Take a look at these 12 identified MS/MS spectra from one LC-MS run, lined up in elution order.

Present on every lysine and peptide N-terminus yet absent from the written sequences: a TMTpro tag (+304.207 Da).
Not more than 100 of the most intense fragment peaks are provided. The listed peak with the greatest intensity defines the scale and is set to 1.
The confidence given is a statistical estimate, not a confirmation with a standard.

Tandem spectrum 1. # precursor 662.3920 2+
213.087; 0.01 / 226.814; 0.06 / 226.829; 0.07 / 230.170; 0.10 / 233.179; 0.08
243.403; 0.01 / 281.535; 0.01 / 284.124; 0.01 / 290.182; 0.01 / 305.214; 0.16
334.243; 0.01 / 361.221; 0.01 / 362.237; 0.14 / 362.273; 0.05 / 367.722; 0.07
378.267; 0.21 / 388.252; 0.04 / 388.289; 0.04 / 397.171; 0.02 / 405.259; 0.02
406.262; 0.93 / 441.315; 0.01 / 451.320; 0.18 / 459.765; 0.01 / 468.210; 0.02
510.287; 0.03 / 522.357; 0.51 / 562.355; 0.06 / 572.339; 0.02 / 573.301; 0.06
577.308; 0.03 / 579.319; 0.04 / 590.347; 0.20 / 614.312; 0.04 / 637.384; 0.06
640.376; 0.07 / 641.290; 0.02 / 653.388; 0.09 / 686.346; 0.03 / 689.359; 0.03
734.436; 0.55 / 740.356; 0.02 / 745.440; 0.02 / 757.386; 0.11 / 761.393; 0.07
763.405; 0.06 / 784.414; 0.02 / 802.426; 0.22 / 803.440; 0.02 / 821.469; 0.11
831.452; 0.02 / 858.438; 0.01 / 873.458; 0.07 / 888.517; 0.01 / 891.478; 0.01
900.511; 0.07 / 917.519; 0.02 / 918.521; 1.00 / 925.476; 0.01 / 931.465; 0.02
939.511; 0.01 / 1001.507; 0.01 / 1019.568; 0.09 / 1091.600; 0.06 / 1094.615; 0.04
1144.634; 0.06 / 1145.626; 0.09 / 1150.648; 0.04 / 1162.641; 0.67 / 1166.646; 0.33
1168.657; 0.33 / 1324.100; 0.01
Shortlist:
#1 TPSPDAK (99%)
Modifications: only the fixed ones
Formula: C46[13C]14H100N10[15N]4O18
Identified fragments: 213.09 -> int. PD | 284.12 -> int. PDA | 305.21 -> whole tag | 367.72 -> y4 2+ | 378.27 -> a1 | 397.17 -> int. PSPD | 406.26 -> b1 | 451.32 -> y1 | 459.77 -> y6 2+ | 468.21 -> int. PSPDA | 522.36 -> y2 | 562.36 -> a3 | 572.34 -> b3-H2O | 590.35 -> b3 | 637.38 -> y3 | 653.39 -> precursor-H2O 2+ | 734.44 -> y4 | 784.41 -> b5-H2O | 802.43 -> b5 | 821.47 -> y5 | 873.46 -> b6 | 900.51 -> y6-H2O | 918.52 -> y6

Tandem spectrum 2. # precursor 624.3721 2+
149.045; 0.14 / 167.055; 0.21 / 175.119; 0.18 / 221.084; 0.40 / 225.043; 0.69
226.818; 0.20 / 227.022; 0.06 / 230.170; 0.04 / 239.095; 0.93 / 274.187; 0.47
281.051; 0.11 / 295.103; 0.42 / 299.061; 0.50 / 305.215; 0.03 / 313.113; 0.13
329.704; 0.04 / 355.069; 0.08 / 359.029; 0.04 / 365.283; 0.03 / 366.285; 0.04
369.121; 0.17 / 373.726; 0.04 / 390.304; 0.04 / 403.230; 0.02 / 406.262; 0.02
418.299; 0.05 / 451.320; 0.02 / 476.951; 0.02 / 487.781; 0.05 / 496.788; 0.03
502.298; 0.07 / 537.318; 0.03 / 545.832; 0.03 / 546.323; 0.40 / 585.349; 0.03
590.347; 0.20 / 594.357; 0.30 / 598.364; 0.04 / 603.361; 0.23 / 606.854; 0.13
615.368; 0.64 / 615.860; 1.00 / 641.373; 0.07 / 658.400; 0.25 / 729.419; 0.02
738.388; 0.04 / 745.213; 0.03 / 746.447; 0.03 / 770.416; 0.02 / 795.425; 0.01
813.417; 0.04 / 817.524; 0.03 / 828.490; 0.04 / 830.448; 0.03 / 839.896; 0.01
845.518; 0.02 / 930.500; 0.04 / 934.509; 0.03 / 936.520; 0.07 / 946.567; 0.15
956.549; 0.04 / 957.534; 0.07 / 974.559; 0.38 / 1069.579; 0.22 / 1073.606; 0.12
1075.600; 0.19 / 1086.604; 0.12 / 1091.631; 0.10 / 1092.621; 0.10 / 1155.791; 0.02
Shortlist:
#1 LGDRVEVR (99%)
Modifications: only the fixed ones
Formula: C47[13C]7H95N15[15N]2O16
Identified fragments: 175.12 -> y1 | 274.19 -> y2 | 305.22 -> whole tag | 329.70 -> y5 2+ | 373.73 -> b4 2+ | 390.30 -> a1 | 403.23 -> y3 | 418.30 -> b1 | 487.78 -> b6 2+ | 502.30 -> y4 | 537.32 -> b7 2+ | 590.35 -> b3 | 615.37 -> precursor-H2O 2+ | 615.86 -> precursor-NH3 2+ | 641.37 -> y5-NH3 | 658.40 -> y5 | 729.42 -> b4-NH3 | 746.45 -> b4 | 813.42 -> y7-NH3 | 817.52 -> a5 | 828.49 -> b5-NH3 | 830.45 -> y7 | 845.52 -> b5 | 946.57 -> a6 | 956.55 -> b6-H2O | 957.53 -> b6-NH3 | 974.56 -> b6

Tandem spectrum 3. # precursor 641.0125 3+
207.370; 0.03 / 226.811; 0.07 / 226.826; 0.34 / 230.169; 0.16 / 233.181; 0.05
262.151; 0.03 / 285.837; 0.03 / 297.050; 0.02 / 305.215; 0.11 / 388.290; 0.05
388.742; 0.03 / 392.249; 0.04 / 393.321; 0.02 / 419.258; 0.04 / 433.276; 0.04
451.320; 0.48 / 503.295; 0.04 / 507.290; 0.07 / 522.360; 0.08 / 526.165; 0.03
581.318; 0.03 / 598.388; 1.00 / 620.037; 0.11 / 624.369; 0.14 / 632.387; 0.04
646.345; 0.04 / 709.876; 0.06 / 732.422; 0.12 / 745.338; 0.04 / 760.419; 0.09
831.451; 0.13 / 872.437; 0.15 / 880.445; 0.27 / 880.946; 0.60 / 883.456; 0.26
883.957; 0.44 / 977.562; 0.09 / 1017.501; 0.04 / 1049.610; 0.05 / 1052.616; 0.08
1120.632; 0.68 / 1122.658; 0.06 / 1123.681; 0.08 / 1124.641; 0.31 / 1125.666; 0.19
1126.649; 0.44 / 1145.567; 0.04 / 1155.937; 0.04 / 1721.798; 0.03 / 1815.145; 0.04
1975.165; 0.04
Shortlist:
#1 MALRQEQEQLQSR (90%)
Modifications: only the fixed ones
Formula: C73[13C]7H138N24[15N]2O26S
Identified fragments: 262.15 -> y2 | 305.22 -> whole tag | 388.74 -> b4 2+ | 503.30 -> y4 | 507.29 -> b2 | 581.32 -> b7 2+ | 709.88 -> b9 2+ | 1017.50 -> y8 | 1145.57 -> y9

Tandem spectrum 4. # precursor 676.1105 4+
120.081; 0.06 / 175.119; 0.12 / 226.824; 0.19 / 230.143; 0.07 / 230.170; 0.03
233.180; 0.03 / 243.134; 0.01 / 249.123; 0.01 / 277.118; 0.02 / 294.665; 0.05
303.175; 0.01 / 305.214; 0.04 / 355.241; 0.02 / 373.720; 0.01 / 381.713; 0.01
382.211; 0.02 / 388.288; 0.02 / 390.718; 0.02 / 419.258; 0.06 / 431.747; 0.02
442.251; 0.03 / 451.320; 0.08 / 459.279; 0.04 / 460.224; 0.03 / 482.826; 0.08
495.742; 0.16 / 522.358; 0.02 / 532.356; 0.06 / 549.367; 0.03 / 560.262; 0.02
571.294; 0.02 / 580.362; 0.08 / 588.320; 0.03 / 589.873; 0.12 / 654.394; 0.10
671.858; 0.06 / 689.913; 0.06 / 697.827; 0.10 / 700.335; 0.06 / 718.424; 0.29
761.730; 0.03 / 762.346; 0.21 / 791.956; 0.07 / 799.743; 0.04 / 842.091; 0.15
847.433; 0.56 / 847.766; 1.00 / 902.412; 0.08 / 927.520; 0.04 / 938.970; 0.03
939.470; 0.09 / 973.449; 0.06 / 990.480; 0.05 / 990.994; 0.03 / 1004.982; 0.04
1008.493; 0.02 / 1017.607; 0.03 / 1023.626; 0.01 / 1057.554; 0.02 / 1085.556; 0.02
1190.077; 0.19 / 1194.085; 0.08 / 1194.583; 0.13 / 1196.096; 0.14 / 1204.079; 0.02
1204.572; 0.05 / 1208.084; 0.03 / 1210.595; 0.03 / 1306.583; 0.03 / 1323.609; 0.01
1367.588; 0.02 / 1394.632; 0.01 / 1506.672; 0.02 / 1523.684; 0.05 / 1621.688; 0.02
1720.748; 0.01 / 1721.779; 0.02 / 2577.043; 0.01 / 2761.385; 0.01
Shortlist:
#1 NIKVDEAGFEAAMEEQRR (99%)
Modifications: only the fixed ones
Formula: C103[13C]14H191N29[15N]4O37S
Identified fragments: 120.08 -> imm. F | 175.12 -> y1 | 230.14 -> y3 2+ | 249.12 -> int. FE-CO | 277.12 -> int. FE | 294.67 -> y4 2+ | 305.21 -> whole tag | 419.26 -> b1 | 442.25 -> y3-NH3 | 459.28 -> y3 | 460.22 -> y7 2+ | 482.83 -> b3 2+ | 495.74 -> y8 2+ | 532.36 -> b4 2+ | 560.26 -> y9 2+ | 571.29 -> y4-NH3 | 588.32 -> y4 | 589.87 -> b5 2+ | 654.39 -> b6 2+ | 671.86 -> precursor-NH3 4+ | 689.91 -> b7 2+ | 697.83 -> y12 2+ | 700.34 -> y5-NH3 | 718.42 -> b8 2+ | 761.73 -> y17 3+ | 762.35 -> y13 2+ | 791.96 -> b9 2+ | 902.41 -> y7-NH3 | 927.52 -> b12 2+ | 973.45 -> y8-NH3 | 990.48 -> y8 | 1057.55 -> b14 2+ | 1085.56 -> y16 2+ | 1306.58 -> y11-NH3 | 1323.61 -> y11 | 1506.67 -> y13-NH3 | 1523.68 -> y13 | 1621.69 -> y14-NH3 | 1720.75 -> y15-NH3

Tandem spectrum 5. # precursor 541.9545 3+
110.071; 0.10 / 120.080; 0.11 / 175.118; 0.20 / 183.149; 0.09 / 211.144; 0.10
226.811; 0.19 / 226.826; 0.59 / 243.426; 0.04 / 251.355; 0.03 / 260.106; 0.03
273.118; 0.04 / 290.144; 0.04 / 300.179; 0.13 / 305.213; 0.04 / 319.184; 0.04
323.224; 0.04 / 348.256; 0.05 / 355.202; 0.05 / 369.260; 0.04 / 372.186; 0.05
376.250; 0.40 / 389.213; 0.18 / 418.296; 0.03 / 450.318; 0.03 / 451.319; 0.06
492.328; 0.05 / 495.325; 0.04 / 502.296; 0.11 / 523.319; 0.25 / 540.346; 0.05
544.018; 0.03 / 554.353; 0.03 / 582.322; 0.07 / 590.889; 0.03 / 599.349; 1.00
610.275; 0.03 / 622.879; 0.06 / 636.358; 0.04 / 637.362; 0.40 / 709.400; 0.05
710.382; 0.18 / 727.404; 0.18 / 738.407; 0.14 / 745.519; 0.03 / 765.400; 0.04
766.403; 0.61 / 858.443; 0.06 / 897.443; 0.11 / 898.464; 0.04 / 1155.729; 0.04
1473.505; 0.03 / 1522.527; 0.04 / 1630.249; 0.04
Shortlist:
#1 AFNEMQPIVDR (99%)
Modifications: only the fixed ones
Formula: C65[13C]7H115N17[15N]2O21S
Identified fragments: 120.08 -> imm. F | 175.12 -> y1 | 183.15 -> int. PI-CO | 211.14 -> int. PI | 260.11 -> int. MQ | 273.12 -> y2-NH3 | 290.14 -> y2 | 300.18 -> y5 2+ | 305.21 -> whole tag | 348.26 -> a1 | 355.20 -> y6-H2O 2+ | 372.19 -> y3-NH3 | 376.25 -> b1 | 389.21 -> y3 | 495.33 -> a2 | 502.30 -> y4 | 523.32 -> b2 | 582.32 -> y5-NH3 | 599.35 -> y5 | 637.36 -> b3 | 709.40 -> y6-H2O | 710.38 -> y6-NH3 | 727.40 -> y6 | 738.41 -> a4 | 766.40 -> b4 | 858.44 -> y7 | 897.44 -> b5

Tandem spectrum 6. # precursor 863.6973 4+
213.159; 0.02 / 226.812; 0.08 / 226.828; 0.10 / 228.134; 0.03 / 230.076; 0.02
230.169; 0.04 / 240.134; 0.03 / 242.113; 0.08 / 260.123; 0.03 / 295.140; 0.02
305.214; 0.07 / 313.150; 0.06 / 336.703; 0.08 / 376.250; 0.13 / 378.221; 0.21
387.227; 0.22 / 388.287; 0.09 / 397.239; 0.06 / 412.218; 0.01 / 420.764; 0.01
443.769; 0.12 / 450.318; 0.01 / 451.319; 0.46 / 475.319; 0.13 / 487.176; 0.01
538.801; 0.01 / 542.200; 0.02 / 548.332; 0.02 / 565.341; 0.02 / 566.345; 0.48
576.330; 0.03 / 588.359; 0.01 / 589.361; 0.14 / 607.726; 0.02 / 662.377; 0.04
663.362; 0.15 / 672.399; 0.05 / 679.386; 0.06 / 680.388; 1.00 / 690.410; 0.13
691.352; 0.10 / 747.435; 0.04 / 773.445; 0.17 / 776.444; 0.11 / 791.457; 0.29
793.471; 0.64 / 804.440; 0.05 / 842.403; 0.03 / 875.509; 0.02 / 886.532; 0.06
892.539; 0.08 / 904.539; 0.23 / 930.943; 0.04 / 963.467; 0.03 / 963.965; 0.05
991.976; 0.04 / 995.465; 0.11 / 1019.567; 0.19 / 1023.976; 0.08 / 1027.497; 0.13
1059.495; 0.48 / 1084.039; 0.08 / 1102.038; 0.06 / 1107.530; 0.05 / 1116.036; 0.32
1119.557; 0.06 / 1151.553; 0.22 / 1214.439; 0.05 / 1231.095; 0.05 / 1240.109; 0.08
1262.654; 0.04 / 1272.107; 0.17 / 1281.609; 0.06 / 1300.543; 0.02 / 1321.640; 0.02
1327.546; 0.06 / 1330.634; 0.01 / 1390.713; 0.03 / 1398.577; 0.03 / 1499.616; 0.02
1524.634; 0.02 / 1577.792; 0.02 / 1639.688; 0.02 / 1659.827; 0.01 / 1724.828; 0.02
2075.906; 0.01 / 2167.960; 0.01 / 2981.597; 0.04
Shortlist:
#1 AVNTTLNGGEQWM[+15.9949]HEGAIATGTVINDK (90%)
Modifications: oxidation on M13
Formula: C136[13C]14H241N37[15N]4O49S
Identified fragments: 213.16 -> int. VI | 228.13 -> int. LN | 230.08 -> int. ND | 242.11 -> int. TGT-H2O | 260.12 -> int. TGT | 305.21 -> whole tag | 376.25 -> b1 | 397.24 -> y4 2+ | 451.32 -> y1 | 475.32 -> b2 | 548.33 -> y2-H2O | 566.35 -> y2 | 576.33 -> y8 2+ | 589.36 -> b3 | 662.38 -> y3-H2O | 663.36 -> y3-NH3 | 672.40 -> b4-H2O | 680.39 -> y3 | 690.41 -> b4 | 773.45 -> b5-H2O | 776.44 -> y4-NH3 | 791.46 -> b5 | 793.47 -> y4 | 875.51 -> y5-NH3 | 886.53 -> b6-H2O | 892.54 -> y5 | 904.54 -> b6 | 1272.11 -> b22-NH3 2+ | 1321.64 -> b23-NH3 2+

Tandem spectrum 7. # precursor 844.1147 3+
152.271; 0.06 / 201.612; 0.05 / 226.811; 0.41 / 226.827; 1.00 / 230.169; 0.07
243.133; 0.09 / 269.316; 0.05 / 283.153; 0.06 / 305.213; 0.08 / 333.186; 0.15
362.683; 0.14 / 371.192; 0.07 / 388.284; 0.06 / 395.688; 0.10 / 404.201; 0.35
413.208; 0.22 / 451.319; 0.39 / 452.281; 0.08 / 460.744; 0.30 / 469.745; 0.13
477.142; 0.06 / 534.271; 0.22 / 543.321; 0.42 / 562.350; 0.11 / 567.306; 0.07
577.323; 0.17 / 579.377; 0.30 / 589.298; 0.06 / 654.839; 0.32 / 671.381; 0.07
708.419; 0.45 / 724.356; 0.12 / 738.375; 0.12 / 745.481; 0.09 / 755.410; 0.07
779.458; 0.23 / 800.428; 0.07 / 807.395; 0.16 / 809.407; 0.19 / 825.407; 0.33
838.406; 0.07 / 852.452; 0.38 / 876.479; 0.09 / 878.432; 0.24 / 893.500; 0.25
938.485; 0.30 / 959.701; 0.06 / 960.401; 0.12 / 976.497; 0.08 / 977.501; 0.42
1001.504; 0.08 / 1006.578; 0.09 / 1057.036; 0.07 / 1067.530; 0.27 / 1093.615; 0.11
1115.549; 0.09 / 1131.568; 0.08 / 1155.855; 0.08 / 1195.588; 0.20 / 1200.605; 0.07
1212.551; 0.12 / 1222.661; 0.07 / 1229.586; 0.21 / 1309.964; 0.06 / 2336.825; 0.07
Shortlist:
#1 SANM[+15.9949]TLEQLESLNAEQK (99%)
Modifications: oxidation on M4
Formula: C94[13C]14H182N24[15N]4O38S
Identified fragments: 305.21 -> whole tag | 371.19 -> int. LEQ | 451.32 -> y1 | 562.35 -> y2-NH3 | 577.32 -> b3 | 579.38 -> y2 | 708.42 -> y3 | 724.36 -> b4 | 779.46 -> y4 | 807.40 -> b5-H2O | 825.41 -> b5 | 876.48 -> y5-NH3 | 893.50 -> y5 | 938.49 -> b6 | 977.50 -> y14 2+ | 1006.58 -> y6 | 1067.53 -> b7 | 1093.62 -> y7 | 1195.59 -> b8 | 1222.66 -> y8

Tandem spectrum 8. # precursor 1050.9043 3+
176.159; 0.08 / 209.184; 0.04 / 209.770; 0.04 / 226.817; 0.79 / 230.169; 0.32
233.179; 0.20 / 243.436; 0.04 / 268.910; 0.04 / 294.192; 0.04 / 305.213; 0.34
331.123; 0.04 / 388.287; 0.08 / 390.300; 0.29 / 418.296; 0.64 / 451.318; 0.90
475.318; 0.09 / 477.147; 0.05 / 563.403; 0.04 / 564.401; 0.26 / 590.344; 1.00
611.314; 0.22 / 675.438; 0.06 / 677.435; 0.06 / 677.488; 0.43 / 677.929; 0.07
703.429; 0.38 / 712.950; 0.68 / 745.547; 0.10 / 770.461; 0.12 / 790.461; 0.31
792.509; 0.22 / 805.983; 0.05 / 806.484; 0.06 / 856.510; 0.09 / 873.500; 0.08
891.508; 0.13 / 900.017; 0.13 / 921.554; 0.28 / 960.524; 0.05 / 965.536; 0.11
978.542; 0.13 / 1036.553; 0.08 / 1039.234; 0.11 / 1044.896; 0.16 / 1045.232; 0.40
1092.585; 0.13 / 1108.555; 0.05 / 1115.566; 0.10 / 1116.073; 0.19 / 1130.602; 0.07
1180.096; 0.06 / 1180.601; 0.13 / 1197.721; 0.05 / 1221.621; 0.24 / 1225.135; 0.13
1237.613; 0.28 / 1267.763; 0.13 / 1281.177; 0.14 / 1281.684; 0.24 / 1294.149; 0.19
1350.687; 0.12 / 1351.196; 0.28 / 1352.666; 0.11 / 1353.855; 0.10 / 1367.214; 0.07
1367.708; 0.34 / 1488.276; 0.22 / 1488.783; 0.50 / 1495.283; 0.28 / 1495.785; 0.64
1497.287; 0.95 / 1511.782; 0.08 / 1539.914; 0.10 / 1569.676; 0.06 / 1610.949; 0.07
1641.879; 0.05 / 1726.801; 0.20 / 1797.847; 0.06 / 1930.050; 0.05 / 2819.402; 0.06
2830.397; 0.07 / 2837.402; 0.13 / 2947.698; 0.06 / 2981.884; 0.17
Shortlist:
#1 IGDISTSNEMSTADAKEDLIK (99%)
Modifications: only the fixed ones
Formula: C116[13C]21H231N27[15N]6O47S
Identified fragments: 305.21 -> whole tag | 331.12 -> int. SNE | 390.30 -> a1 | 418.30 -> b1 | 451.32 -> y1 | 475.32 -> b2 | 564.40 -> y2 | 590.34 -> b3 | 675.44 -> a4 | 677.44 -> y6 2+ | 677.49 -> y3 | 703.43 -> b4 | 712.95 -> y7 2+ | 770.46 -> y8 2+ | 790.46 -> b5 | 792.51 -> y4 | 805.98 -> y9 2+ | 806.48 -> y9 2+ isotope | 856.51 -> y10 2+ | 873.50 -> b6-H2O | 891.51 -> b6 | 900.02 -> y11 2+ | 921.55 -> y5 | 960.52 -> b7-H2O | 965.54 -> y12 2+ | 978.54 -> b7 | 1044.90 -> precursor-H2O 3+ | 1045.23 -> precursor-NH3 3+ | 1092.59 -> b8 | 1115.57 -> b16 2+ | 1116.07 -> b16 2+ isotope | 1130.60 -> y15 2+ | 1180.10 -> b17 2+ | 1180.60 -> b17 2+ isotope | 1221.62 -> b9 | 1237.61 -> b18 2+ | 1281.18 -> y18 2+ | 1281.68 -> y18 2+ isotope | 1294.15 -> b19 2+ | 1350.69 -> b20 2+ | 1351.20 -> b20 2+ isotope | 1352.67 -> b10 | 1353.86 -> y6 | 1367.21 -> y20 2+ | 1539.91 -> y8 | 1610.95 -> y9 | 1726.80 -> b14 | 1797.85 -> b15 | 1930.05 -> y12

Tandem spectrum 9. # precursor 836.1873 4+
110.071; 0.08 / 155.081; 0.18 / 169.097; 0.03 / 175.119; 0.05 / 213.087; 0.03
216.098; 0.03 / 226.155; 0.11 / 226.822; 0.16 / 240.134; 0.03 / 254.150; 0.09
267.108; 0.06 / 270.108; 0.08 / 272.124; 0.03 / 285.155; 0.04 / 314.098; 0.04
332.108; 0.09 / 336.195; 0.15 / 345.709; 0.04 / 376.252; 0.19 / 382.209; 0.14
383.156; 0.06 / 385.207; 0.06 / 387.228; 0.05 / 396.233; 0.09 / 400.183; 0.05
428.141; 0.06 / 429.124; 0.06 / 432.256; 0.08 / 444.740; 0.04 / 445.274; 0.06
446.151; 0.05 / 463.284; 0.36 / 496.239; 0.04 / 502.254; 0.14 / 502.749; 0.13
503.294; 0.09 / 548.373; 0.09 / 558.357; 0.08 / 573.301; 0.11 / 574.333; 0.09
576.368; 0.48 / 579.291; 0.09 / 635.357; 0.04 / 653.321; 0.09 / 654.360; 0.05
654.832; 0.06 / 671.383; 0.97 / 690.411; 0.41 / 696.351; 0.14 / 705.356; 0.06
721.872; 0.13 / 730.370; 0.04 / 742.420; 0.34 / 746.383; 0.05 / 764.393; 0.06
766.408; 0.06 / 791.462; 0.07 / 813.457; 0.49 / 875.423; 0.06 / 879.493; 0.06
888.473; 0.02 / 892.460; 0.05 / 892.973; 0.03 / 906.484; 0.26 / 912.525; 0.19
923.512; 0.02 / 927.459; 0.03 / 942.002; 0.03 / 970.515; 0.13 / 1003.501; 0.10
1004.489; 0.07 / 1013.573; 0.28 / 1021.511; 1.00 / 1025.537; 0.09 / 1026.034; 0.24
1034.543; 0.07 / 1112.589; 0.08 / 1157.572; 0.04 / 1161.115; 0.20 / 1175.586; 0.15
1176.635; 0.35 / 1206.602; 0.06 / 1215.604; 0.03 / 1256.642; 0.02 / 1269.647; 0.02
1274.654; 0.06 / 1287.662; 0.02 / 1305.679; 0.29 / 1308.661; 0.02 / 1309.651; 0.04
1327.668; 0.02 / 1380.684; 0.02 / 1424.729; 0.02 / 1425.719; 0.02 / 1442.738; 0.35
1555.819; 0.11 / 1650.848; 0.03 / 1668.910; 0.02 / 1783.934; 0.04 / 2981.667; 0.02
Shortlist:
#1 ASINTDDPGVQGVDIIHEYTVAAPAAGLSR (99%)
Modifications: only the fixed ones
Formula: C139[13C]7H234N38[15N]2O49
Identified fragments: 110.07 -> imm. H | 155.08 -> int. PG | 169.10 -> int. AP | 175.12 -> y1 | 213.09 -> int. DP | 216.10 -> int. NT | 240.13 -> int. AAP | 254.15 -> int. PGV | 267.11 -> int. HE | 270.11 -> int. DPG | 272.12 -> int. GVD | 285.16 -> int. GVQ | 314.10 -> int. TDD-H2O | 332.11 -> int. TDD | 336.20 -> y7 2+ | 376.25 -> b1 | 382.21 -> int. PGVQ | 385.21 -> int. GVDI | 400.18 -> int. QGVD | 432.26 -> y4 | 445.27 -> b2-H2O | 446.15 -> int. NTDD | 463.28 -> b2 | 503.29 -> y5 | 548.37 -> a3 | 558.36 -> b3-H2O | 574.33 -> y6 | 576.37 -> b3 | 654.36 -> y7-NH3 | 671.38 -> y7 | 690.41 -> b4 | 721.87 -> y14 2+ | 742.42 -> y8 | 791.46 -> b5 | 813.46 -> y9 | 888.47 -> b6-H2O | 906.48 -> b6 | 912.53 -> y10 | 942.00 -> y18 2+ | 970.52 -> y19 2+ | 1003.50 -> b7-H2O | 1004.49 -> b7-NH3 | 1013.57 -> y11 | 1021.51 -> b7 | 1025.54 -> y20-H2O 2+ | 1026.03 -> y20-NH3 2+ | 1034.54 -> y20 2+ | 1112.59 -> y22 2+ | 1157.57 -> b9-H2O | 1161.12 -> y23 2+ | 1175.59 -> b9 | 1176.64 -> y12 | 1206.60 -> b20-H2O 2+ | 1215.60 -> b20 2+ | 1256.64 -> b10-H2O | 1274.65 -> b10 | 1287.66 -> y13-H2O | 1305.68 -> y13 | 1327.67 -> b23-NH3 2+ | 1424.73 -> y14-H2O | 1425.72 -> y14-NH3 | 1442.74 -> y14 | 1555.82 -> y15 | 1668.91 -> y16 | 1783.93 -> y17

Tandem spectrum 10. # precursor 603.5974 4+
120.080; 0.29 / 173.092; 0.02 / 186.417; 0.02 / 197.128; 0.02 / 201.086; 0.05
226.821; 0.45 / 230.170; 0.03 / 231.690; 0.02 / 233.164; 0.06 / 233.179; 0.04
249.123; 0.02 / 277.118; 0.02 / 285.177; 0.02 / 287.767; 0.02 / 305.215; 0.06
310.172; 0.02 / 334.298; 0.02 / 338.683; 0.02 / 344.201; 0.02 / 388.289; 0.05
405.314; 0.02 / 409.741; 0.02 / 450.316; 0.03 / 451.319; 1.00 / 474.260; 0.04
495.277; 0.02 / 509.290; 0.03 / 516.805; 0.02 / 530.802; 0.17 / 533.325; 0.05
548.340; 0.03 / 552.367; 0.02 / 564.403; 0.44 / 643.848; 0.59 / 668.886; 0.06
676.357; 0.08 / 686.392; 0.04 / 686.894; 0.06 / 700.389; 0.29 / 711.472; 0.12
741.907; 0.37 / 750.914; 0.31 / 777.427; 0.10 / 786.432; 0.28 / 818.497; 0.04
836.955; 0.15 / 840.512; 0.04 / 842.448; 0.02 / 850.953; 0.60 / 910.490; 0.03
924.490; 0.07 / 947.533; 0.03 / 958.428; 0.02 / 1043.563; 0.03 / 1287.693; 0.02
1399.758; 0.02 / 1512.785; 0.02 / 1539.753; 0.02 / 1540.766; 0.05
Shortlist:
#1 VEERELPELTAEFIK (99%)
Modifications: only the fixed ones
Formula: C97[13C]14H181N21[15N]4O33
Identified fragments: 120.08 -> imm. F | 173.09 -> int. TA | 201.09 -> int. AE | 249.12 -> int. EF-CO | 277.12 -> int. EF | 305.22 -> whole tag | 409.74 -> b4 2+ | 451.32 -> y1 | 474.26 -> b5 2+ | 530.80 -> b6 2+ | 533.33 -> b2 | 564.40 -> y2 | 643.85 -> b8 2+ | 700.39 -> b9 2+ | 711.47 -> y3 | 741.91 -> b10-H2O 2+ | 750.91 -> b10 2+ | 777.43 -> b11-H2O 2+ | 786.43 -> b11 2+ | 840.51 -> y4 | 842.45 -> b12-NH3 2+ | 850.95 -> b12 2+ | 924.49 -> b13 2+ | 1043.56 -> b6-NH3

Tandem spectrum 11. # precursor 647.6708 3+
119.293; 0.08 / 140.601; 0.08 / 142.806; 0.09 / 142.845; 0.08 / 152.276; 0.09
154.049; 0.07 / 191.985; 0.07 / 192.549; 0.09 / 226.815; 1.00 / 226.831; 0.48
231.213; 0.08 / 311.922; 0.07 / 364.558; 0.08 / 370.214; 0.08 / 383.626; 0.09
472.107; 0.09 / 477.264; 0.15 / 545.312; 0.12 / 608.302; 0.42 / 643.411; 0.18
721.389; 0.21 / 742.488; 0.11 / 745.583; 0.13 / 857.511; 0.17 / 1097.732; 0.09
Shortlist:
#1 GDMLSM[+15.9949]EDVLEILR (90%)
Modifications: oxidation on M6
Formula: C76[13C]7H142N18[15N]2O28S2
Identified fragments: 477.26 -> b2 | 608.30 -> b3 | 643.41 -> y5 | 721.39 -> b4 | 742.49 -> y6 | 857.51 -> y7

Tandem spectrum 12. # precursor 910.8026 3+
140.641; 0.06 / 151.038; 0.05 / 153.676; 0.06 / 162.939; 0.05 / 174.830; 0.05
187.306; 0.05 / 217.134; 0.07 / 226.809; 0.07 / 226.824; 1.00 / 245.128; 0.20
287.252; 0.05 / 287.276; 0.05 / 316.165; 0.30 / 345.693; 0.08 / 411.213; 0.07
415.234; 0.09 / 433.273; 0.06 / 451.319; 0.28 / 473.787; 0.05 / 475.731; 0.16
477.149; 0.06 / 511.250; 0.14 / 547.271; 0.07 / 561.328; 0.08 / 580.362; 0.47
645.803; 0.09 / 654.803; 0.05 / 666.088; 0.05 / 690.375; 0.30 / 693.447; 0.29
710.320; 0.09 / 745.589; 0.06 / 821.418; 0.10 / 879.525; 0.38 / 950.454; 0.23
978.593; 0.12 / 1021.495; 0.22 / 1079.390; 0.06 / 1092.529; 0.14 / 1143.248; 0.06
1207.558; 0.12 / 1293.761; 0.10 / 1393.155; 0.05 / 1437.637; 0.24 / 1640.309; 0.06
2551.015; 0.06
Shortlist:
#1 QQEMEAADTEPFAVWLEK (99%)
Modifications: only the fixed ones
Formula: C110[13C]14H190N24[15N]4O38S
Identified fragments: 217.13 -> int. PF-CO | 245.13 -> int. PF | 316.17 -> int. PFA | 415.23 -> int. PFAV | 433.27 -> b1 | 451.32 -> y1 | 561.33 -> b2 | 580.36 -> y2 | 690.38 -> b3 | 693.45 -> y3 | 821.42 -> b4 | 879.53 -> y4 | 950.45 -> b5 | 978.59 -> y5 | 1021.50 -> b6 | 1092.53 -> b7 | 1207.56 -> b8 | 1293.76 -> y8 | 1437.64 -> b10

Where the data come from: Enzyme used for proteolysis: trypsin. Spectra were acquired on Orbitrap Fusion Lumos.